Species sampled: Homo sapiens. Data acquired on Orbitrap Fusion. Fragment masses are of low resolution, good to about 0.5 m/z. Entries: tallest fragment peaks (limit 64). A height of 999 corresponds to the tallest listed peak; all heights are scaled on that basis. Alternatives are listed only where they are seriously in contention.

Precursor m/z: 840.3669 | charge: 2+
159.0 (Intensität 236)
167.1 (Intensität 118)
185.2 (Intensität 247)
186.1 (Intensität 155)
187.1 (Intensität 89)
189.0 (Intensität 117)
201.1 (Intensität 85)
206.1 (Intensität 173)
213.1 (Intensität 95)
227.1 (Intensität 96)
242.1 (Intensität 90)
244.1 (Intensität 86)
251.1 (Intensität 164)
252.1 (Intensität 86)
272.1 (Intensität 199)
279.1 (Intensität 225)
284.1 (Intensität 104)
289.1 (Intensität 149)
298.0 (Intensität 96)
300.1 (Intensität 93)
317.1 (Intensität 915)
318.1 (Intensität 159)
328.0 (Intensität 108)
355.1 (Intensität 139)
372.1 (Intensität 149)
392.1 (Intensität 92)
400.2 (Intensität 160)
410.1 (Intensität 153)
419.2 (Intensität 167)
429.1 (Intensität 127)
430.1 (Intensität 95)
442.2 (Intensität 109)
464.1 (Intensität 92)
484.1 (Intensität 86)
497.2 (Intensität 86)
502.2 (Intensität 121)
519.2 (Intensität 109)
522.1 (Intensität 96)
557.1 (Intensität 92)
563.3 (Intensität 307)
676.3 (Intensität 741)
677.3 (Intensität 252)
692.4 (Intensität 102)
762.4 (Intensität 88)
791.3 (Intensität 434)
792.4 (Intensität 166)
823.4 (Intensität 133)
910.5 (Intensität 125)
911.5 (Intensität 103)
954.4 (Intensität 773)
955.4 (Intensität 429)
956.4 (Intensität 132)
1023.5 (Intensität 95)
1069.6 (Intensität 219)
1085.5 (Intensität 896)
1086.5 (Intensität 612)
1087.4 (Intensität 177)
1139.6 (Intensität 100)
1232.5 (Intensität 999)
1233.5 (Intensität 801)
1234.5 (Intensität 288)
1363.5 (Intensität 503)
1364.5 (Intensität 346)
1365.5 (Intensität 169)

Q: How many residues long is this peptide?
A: 13 amino acid residues.

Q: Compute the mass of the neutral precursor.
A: The expression (m/z − 1.00728) × 2 evaluates to 1678.719 Da.

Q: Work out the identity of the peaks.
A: 185.2 [y1 +R(+10)]; 272.1 [y2 +S]; 400.2 [y3 +Q]; 563.3 [y4 +Y]; 676.3 [y5 +L]; 791.3 [y6 +D]; 954.4 [y7 +Y]; 1085.5 [y8 +M]; 1232.5 [y9 +F]; 1363.5 [y10 +M]; 189.0 [b2 +MG]; 317.1 [b3 +Q]; 167.1 [y1-18]; 300.1 [b3-17]; 289.1 [a3]; 677.3 [y5 iso1]; 792.4 [y6 iso1]; 955.4 [y7 iso1]; 1086.5 [y8 iso1]; 1233.5 [y9 iso1]; 1364.5 [y10 iso1]

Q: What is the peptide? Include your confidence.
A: MGQMFMYDLYQSR(+10)
Estimated probability: 99%